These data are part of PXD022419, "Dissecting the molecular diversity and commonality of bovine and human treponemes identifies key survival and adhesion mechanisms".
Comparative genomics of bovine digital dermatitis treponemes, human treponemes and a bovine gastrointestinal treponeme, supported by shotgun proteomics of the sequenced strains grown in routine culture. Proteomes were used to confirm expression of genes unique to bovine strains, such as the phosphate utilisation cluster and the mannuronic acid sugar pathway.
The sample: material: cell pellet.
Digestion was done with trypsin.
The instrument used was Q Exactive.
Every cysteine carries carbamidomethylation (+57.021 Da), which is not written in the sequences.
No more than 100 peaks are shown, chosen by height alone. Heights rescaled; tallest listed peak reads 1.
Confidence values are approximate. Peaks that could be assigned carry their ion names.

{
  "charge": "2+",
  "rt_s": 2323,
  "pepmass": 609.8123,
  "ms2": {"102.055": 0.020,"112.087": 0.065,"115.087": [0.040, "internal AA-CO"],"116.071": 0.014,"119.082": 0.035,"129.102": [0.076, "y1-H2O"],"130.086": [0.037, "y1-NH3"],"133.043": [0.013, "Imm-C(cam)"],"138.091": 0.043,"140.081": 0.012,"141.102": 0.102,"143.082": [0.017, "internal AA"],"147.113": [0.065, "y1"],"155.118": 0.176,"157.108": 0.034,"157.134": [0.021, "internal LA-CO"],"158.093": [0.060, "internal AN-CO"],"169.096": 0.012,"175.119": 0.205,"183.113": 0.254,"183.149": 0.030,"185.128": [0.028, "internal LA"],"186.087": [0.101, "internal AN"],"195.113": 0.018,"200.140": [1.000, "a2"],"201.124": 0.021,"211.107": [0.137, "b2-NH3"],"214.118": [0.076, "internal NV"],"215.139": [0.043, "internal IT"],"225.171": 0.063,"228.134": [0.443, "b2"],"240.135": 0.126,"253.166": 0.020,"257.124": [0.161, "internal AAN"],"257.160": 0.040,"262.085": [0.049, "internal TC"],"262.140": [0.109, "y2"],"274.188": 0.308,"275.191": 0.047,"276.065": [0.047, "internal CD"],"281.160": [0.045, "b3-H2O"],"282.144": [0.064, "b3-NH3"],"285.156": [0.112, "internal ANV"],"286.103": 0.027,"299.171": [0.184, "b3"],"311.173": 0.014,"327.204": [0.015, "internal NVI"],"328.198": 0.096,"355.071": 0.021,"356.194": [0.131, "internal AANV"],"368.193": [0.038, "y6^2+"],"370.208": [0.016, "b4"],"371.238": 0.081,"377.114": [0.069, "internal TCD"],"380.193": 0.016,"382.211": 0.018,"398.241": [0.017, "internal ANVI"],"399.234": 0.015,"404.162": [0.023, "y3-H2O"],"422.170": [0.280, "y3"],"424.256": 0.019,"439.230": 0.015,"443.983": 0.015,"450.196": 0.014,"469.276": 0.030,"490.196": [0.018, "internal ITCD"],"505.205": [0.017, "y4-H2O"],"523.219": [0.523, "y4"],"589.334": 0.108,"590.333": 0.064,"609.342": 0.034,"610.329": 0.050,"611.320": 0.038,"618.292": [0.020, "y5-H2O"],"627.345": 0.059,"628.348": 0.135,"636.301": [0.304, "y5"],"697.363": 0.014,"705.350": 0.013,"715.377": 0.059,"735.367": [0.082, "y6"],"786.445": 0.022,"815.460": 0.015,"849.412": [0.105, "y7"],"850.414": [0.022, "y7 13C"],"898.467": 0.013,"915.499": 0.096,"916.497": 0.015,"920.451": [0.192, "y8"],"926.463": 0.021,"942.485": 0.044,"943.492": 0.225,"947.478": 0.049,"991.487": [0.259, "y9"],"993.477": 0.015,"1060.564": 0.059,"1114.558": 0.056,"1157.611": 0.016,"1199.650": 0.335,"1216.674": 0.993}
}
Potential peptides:
- NLAANVITCDK (secure)
Mods: only the fixed ones
Calculated mass: 1217.6074 Da
Mass error: +2.2 ppm
Intensity explained: 53%
Bond coverage: 9 of 10
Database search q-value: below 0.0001
From protein: Pyruvate:ferredoxin (Flavodoxin) oxidoreductase (nifJ, A0AAE6IUL6)
Position in protein: 919-929
Observed mass: 1217.610 Da
Residues the ladder does not order: N1-L2
Probably mixed in: RLEIDSVEVR, 2+, precursor 608.34. Ions: y1 175.119, y2 274.188, b3 399.234, y5 589.334, b5 627.345, b8 942.485